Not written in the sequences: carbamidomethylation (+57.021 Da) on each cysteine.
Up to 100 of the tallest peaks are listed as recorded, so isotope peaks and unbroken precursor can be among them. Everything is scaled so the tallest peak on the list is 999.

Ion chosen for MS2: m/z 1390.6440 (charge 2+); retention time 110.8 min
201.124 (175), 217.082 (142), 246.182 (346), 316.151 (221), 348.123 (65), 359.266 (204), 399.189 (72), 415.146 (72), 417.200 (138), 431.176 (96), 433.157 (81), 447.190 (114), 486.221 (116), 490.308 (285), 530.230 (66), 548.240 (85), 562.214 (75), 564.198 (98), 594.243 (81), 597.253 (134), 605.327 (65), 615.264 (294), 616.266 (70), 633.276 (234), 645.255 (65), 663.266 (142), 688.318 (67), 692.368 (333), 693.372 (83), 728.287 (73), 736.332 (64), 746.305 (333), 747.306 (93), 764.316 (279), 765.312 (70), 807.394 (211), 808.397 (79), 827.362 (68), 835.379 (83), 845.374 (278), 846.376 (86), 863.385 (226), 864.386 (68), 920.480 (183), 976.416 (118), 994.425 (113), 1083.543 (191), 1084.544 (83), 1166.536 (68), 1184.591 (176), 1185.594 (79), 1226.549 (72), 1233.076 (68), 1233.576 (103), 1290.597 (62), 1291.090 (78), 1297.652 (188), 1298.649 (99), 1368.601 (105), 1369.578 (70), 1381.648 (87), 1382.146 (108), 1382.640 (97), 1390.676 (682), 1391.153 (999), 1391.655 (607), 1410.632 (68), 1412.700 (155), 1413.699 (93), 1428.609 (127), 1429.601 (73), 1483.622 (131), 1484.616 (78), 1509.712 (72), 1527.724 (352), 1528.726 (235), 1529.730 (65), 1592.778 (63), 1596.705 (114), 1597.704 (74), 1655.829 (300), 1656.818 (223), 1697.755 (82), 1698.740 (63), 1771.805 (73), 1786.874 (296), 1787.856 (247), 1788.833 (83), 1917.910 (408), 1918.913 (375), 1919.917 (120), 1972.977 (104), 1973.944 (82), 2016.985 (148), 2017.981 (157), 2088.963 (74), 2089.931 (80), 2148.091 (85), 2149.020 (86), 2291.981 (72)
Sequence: TVDTSEMVMMKDDLTYLDSDMLVK (confidence 99%)
Elemental formula: C117H194N26O43S4
Calculated mass: 2779.2676 Da
Precursor mass error: +2.1 ppm
Share of listed intensity explained: 63%
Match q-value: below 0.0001
Residues whose order the peaks leave open: T1-V2, S5-E6, S19-D20, V23-K24
Interpreted peaks: 201.124 (b2), 217.082 (int(DT)), 246.182 (y2), 316.151 (b3), 348.123 (int(SEM)), 359.266 (y3), 399.189 (b4-H2O), 417.200 (b4), 431.176 (int(LDSD)), 433.157 (int(DTSE)), 447.190 (int(SEMV)), 486.221 (b5-H2O), 490.308 (y4), 615.264 (b6-H2O), 616.266 (b6-H2O isotope), 633.276 (b6), 692.368 (y6), 693.372 (y6 isotope), 746.305 (b7-H2O), 747.306 (b7-H2O isotope), 764.316 (b7), 807.394 (y7), 808.397 (y7 isotope), 845.374 (b8-H2O), 846.376 (b8-H2O isotope), 863.385 (b8), 864.386 (b8 isotope), 920.480 (y8), 976.416 (b9-H2O), 994.425 (b9), 1083.543 (y9), 1084.544 (y9 isotope), 1184.591 (y10), 1185.594 (y10 isotope), 1233.076 (y21++), 1233.576 (y21++ isotope), 1290.597 (y22++), 1291.090 (y22++ isotope), 1368.601 (b12), 1381.648 (precursor-H2O++), 1382.146 (precursor-H2O++ isotope), 1382.640 (precursor-H2O++ 2nd isotope), 1412.700 (y12), 1413.699 (y12 isotope), 1483.622 (b13), 1484.616 (b13 isotope), 1509.712 (y13-H2O), 1527.724 (y13), 1528.726 (y13 isotope), 1529.730 (y13 2nd isotope), 1596.705 (b14), 1597.704 (b14 isotope), 1655.829 (y14), 1697.755 (b15), 1786.874 (y15), 1917.910 (y16), 1918.913 (y16 isotope), 1919.917 (y16 2nd isotope), 2016.985 (y17), 2017.981 (y17 isotope)

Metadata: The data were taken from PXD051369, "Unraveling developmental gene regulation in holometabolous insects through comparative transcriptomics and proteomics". Species: Bombyx mori. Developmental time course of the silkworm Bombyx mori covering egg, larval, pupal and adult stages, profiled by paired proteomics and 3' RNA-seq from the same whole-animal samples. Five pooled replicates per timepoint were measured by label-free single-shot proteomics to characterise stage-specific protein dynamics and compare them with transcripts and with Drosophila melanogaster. Sample conditions: material: whole animal; time: pupa, day 3 post-pupation; stage: pupa. Proteins were subjected to digestion with trypsin. Spectra from Orbitrap Exploris 480, fragmentation method HCD.